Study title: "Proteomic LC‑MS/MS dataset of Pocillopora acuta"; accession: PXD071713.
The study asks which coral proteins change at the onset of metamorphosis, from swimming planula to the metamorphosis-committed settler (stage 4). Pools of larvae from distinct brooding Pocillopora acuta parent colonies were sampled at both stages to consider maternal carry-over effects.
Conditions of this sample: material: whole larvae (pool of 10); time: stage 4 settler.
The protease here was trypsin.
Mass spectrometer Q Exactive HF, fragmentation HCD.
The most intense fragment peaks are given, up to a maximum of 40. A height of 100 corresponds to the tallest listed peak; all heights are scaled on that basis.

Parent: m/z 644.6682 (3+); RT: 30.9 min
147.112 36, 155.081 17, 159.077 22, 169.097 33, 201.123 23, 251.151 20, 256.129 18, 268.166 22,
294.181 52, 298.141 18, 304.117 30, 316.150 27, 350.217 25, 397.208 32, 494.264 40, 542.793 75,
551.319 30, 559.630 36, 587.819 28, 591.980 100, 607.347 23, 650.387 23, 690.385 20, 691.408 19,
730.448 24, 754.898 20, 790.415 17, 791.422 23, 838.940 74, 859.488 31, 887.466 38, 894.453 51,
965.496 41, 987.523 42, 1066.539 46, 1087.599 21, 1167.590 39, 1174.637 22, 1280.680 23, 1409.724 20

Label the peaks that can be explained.
  147.112 y1
  155.081 internal GP
  159.077 b2
  169.097 internal PA
  256.129 b3
  268.166 internal PAV
  294.181 y2
  397.208 internal PAVE
  494.264 internal PPAVE
  551.319 y4
  559.630 y15 3+
  591.980 y16 3+
  607.347 internal PPAVEL
  650.387 y5
  754.898 y13 2+
  790.415 y14 2+
  838.940 y15 2+
  887.466 y16 2+
  894.453 y7
  965.496 y8
  1066.539 y9
  1167.590 y10
  1280.680 y11
  1409.724 y12

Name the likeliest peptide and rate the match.
1. TGPPAVELTTADEVKEFK | 0.99